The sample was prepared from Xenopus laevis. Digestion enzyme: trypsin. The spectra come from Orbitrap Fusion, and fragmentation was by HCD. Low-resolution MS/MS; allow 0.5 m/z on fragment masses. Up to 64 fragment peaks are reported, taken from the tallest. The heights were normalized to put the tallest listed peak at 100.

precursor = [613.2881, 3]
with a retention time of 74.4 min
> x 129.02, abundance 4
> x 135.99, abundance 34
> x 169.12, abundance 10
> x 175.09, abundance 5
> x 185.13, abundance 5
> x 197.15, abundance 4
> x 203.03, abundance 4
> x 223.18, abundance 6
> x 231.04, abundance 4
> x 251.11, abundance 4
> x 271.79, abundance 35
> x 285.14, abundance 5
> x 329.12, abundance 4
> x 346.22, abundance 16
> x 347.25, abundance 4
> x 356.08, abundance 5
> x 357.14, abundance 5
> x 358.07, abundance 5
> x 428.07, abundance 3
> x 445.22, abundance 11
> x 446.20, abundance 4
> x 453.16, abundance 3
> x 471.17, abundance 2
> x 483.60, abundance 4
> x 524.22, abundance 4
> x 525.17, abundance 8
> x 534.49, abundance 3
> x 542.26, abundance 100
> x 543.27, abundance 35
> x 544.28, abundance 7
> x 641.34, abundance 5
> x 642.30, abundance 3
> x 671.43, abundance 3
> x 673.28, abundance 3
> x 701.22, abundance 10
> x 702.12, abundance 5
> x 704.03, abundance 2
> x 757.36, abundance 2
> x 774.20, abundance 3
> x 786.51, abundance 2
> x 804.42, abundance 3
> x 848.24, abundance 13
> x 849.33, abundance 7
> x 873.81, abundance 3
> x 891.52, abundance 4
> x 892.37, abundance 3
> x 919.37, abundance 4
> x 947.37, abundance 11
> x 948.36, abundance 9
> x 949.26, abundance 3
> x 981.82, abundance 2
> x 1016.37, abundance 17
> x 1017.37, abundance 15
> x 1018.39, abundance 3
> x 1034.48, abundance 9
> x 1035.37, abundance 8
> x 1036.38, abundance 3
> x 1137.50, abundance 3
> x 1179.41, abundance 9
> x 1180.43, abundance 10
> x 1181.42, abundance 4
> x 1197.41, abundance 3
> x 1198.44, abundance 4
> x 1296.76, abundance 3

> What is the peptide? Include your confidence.
DDDAFHFVSYVPVNGR
Conf.: 0.99

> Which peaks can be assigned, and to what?
y1	175.09
y3	346.22
y4	445.22
y4^2+	223.18
y5	542.26
y5^2+	271.79
y6	641.34
y8	891.52
y10	1137.50
b2	231.04
b6	701.22
b7	848.24
b8	947.37
b9	1034.48
b10	1197.41
y5-H2O	524.22
y5-NH3	525.17
b9-H2O	1016.37
b10-H2O	1179.41
a2	203.03
a6	673.28
imm Y	135.99
y5 iso1	543.27
y6 iso1	642.30
b6 iso1	702.12
b7 iso1	849.33
b9 iso1	1035.37

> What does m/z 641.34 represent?
The ion y6 accounts for m/z 641.34: the last 6 residues (VPVNGR), charge 1+.